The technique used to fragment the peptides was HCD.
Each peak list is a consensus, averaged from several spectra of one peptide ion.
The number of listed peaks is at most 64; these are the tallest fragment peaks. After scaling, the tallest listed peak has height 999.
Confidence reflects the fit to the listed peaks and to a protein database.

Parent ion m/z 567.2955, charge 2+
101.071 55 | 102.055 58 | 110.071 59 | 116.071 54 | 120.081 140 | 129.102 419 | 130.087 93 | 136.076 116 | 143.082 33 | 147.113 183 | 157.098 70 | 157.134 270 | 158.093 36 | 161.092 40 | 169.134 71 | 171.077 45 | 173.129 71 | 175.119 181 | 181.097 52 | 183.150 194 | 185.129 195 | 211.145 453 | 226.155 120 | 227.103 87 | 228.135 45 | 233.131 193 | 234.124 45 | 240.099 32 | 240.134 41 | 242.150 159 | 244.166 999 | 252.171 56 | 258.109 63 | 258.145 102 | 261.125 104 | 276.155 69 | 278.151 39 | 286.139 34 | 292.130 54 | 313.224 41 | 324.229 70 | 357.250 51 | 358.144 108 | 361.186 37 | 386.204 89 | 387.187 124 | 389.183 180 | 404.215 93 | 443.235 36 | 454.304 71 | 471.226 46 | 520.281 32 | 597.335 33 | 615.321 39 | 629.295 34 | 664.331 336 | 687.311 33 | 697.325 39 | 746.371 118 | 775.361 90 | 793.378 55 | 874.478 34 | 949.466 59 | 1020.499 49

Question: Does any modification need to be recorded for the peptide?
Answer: None.

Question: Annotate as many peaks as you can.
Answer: y1 +K = 147.113, y2 +E = 276.155, y3 +Q = 404.215, y5 +PY = 664.331, y6 +E = 793.378, y8 +GV = 949.466, y9 +A = 1020.499, b2 +IA = 185.129, b3 +G = 242.150, y1-H2O = 129.102, y1-NH3 = 130.087, y2-H2O = 258.145, y3-H2O = 386.204, y3-NH3 = 387.187, y6-H2O = 775.361, a2 = 157.134, AGV internal = 228.135, GVE internal = 286.139, PYQ internal = 389.183, Q immonium = 101.071, E immonium = 102.055, Y immonium = 136.076

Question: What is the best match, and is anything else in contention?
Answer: IAGVEPYQEK
Match probability: 99%
Competing matches: none